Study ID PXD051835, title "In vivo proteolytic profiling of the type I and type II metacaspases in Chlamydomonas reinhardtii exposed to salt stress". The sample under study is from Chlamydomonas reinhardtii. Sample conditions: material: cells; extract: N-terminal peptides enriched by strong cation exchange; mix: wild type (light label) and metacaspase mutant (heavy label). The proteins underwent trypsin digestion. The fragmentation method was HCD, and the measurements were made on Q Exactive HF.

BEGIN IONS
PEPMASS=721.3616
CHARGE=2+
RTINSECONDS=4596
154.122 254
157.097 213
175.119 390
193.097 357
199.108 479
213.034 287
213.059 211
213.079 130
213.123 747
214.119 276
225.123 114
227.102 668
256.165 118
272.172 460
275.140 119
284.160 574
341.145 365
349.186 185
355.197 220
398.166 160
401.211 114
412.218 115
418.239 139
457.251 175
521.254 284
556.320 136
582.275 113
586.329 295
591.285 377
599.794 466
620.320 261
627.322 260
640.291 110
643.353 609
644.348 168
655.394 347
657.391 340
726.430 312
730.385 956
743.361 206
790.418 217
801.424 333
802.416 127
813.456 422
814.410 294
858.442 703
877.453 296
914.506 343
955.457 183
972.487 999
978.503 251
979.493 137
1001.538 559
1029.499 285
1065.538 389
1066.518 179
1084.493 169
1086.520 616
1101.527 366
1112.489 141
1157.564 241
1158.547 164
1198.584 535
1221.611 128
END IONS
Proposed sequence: GVGYSTSGLVAQM[Oxidation]R
Certainty: 90%
Modifications: oxidation on M13; Theoretical neutral mass: 1440.7031 Da; Error: +3.8 ppm; Explained intensity: 22%; Species: Chlamydomonas reinhardtii; Observed mass: 1440.709 Da
Fragment matches: {"175.119": "y1+", "521.254": "y4+", "620.320": "y5+", "790.418": "y7+", "877.453": "y8+", "978.503": "y9+", "1065.538": "y10+", "157.097": "b2+", "214.119": "b3+", "457.251": "y4-CH4SO+", "556.320": "y5-CH4SO+", "726.430": "y7-CH4SO+", "813.456": "y8-CH4SO+", "914.506": "y9-CH4SO+", "1001.538": "y10-CH4SO+"}